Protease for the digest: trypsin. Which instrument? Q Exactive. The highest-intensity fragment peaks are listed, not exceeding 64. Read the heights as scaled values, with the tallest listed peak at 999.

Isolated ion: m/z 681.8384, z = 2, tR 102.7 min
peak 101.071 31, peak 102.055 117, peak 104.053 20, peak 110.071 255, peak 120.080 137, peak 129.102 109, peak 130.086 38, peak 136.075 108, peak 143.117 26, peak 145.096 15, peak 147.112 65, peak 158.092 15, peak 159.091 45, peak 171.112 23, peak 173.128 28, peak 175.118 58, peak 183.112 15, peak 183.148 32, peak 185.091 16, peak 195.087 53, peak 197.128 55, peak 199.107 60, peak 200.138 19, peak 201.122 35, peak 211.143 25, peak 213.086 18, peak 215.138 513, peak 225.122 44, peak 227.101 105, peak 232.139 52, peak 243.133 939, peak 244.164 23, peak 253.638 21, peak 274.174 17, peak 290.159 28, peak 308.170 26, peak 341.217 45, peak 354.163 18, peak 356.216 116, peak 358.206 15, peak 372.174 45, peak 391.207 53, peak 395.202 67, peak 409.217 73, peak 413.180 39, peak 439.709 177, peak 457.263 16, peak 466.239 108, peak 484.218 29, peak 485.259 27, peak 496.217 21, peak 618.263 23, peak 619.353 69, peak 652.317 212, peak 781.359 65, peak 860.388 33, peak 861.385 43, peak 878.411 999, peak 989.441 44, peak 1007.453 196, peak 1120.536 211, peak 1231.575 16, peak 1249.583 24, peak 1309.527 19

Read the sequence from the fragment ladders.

Since the precursor at m/z 681.8384 has charge 2+, its neutral mass is 1361.662 Da.

The y ions, taken from the C-terminus, build up from water plus a proton (19.018):
y1 175.118: +156.100 = R
y2 232.139: +57.021 = G
y3 395.202: +163.063 = Y
y4 466.239: +71.037 = A
y5 652.317: +186.078 = W
y6 781.359: +129.042 = E
y7 878.411: +97.052 = P
y8 1007.453: +129.042 = E
y9 1120.536: +113.083 = L/I
y10 1249.583: +129.047 = E
Intact peptide (MH+) less the final y ion: 113.09 = L/I

b ions in order from the N-terminus, measured from a proton (1.007):
b2 243.133: +242.126 = perhaps E + L/I, or K + N (order unknown)
b3 356.216: +113.083 = L/I
b4 485.259: +129.043 = E

LEIEPEWAYGR matches; calculated mass 1361.662 Da. The mass differences alone cannot distinguish L from I.

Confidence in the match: very high, 99%
Assignments: 102.055 = imm. E | 136.075 = imm. Y | 158.092 = y1-NH3 | 159.091 = imm. W | 175.118 = y1 | 199.107 = EP-CO internal | 215.138 = a2 | 225.122 = b2-H2O | 227.101 = EP internal | 232.139 = y2 | 243.133 = b2 | 354.163 = EIE-H2O internal | 356.216 = b3 | 372.174 = EIE internal | 395.202 = y3 | 413.180 = PEW internal | 439.709 = y7++ | 457.263 = a4 | 466.239 = y4 | 484.218 = PEWA internal | 485.259 = b4 | 652.317 = y5 | 781.359 = y6 | 861.385 = y7-NH3 | 878.411 = y7 | 989.441 = y8-H2O | 1007.453 = y8 | 1120.536 = y9 | 1231.575 = y10-H2O | 1249.583 = y10